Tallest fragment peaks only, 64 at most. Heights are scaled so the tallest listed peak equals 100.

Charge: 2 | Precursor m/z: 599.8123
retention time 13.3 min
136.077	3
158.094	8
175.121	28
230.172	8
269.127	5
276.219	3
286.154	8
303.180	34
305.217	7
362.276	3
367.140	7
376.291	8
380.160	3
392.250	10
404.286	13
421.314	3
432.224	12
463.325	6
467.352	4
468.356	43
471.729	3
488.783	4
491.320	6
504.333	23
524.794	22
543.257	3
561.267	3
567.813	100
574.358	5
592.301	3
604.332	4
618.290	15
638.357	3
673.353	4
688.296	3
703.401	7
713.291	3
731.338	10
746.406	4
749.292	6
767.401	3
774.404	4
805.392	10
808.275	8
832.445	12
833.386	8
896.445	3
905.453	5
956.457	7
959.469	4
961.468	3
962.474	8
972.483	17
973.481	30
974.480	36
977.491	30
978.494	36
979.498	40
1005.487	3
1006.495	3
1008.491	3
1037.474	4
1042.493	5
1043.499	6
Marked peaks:
* 175.12 = y1
* 303.18 = y2
* 432.22 = y3
* 561.27 = y4
* 404.29 = b1
* 491.32 = b2
* 638.36 = b3
* 767.40 = b4
* 896.45 = b5
* 158.09 = y1-NH3
* 286.15 = y2-NH3
* 543.26 = y4-H2O
* 731.34 = y6-CH4SO
* 574.36 = b3-CH4SO
* 703.40 = b4-CH4SO
* 832.45 = b5-CH4SO
* 1006.50 = b6-H2O
* 376.29 = a1
* 463.33 = a2
* 567.81 = prec-CH4SO 2+
* 305.22 = whole tag
Match: (tmtpro)-VSM(ox)EEQR - very high
PTMs: a TMTpro tag on the N-terminus and oxidation on M3
Matched intensity: 38%
Cleavages seen: 6 of 6
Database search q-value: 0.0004
Protein's organism: Mus musculus
Precursor neutral mass: 1197.610 Da
Order taken from the database: none

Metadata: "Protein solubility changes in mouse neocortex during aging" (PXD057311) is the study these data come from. Species sampled: Mus musculus. Sample conditions: run type: fraction series; material: neocortex; fraction: basic pH fraction 30. Proteins were digested with trypsin. For these measurements the instrument was Orbitrap Exploris 480 and fragmentation was done by HCD.